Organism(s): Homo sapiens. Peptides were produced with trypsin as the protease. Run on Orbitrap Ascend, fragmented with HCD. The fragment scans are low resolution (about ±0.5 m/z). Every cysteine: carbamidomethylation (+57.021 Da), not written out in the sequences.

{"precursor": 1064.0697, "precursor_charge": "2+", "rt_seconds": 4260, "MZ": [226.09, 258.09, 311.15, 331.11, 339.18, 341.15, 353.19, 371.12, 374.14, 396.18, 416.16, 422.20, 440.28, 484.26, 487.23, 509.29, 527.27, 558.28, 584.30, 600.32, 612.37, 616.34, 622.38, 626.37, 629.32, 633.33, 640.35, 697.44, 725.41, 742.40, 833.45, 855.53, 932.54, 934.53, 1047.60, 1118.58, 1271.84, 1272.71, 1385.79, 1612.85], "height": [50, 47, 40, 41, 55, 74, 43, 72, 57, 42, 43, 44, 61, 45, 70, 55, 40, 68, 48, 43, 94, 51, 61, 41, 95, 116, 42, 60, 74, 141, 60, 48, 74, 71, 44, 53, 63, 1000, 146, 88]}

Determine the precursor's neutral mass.
The expression (m/z − 1.00728) × 2 evaluates to 2126.125 Da.

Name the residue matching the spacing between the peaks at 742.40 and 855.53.
The gap amounts to 113.13; the matching residue is leucine or isoleucine (L/I) at residue mass 113.08.

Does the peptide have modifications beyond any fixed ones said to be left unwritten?
Yes. The peptide carries the following: a heavy SILAC label on K18.

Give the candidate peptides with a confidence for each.
LAACVNLIPQITSIYEWK[Label:13C(6)15N(2)]
Match confidence: high, 99%

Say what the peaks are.
341.15,y2
416.16,b4
487.23,a5
612.37,b6-NH3
616.34,y4-NH3
629.32,b6
633.33,y4
725.41,b7-NH3
742.40,b7
833.45,y6
855.53,b8
1047.60,y8
1272.71,y10
1385.79,y11
1612.85,y13

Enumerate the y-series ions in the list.
y2, y4, y6, y8, y10, y11 and y13.